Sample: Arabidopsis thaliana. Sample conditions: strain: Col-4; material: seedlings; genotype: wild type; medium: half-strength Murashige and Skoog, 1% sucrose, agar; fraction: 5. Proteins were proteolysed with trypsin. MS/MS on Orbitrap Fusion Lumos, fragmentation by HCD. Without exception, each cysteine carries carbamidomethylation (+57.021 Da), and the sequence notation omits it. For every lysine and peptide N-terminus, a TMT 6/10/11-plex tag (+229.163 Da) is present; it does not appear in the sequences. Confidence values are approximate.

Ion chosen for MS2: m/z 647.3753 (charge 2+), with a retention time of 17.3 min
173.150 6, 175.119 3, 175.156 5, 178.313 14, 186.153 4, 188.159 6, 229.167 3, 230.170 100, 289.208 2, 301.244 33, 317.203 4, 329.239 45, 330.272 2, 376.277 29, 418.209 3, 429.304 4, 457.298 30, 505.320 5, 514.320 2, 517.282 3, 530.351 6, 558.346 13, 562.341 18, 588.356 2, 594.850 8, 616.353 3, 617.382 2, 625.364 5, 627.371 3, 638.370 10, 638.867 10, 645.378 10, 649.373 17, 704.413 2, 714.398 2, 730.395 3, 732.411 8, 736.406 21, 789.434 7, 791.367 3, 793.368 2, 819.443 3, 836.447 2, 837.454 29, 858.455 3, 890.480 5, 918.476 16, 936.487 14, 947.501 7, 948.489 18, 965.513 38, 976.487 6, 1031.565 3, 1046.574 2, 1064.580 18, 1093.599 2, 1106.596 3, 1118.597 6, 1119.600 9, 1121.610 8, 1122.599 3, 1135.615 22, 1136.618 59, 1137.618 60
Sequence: VQTSSGEK (firm, 99%)
Molecular formula: C49[13C]8H98N12[15N]2O19
Mass error: +1.4 ppm
Cleavages seen: 7 of 7
Annotated peaks: 230.170: whole tag; 301.244: a(1)+; 329.239: b(1)+; 376.277: y(1)+; 429.304: a(2)+; 457.298: b(2)+; 505.320: y(2)+; 530.351: a(3)+; 558.346: b(3)+; 562.341: y(3)+; 617.382: a(4)+; 627.371: b(4)-H2O+; 638.370: precursor-H2O++; 638.867: precursor-NH3++; 645.378: b(4)+; 649.373: y(4)+; 704.413: a(5)+; 714.398: b(5)-H2O+; 732.411: b(5)+; 736.406: y(5)+; 789.434: b(6)+; 819.443: y(6)-H2O+; 837.454: y(6)+; 890.480: a(7)+; 918.476: b(7)+; 947.501: y(7)-H2O+; 948.489: y(7)-NH3+; 965.513: y(7)+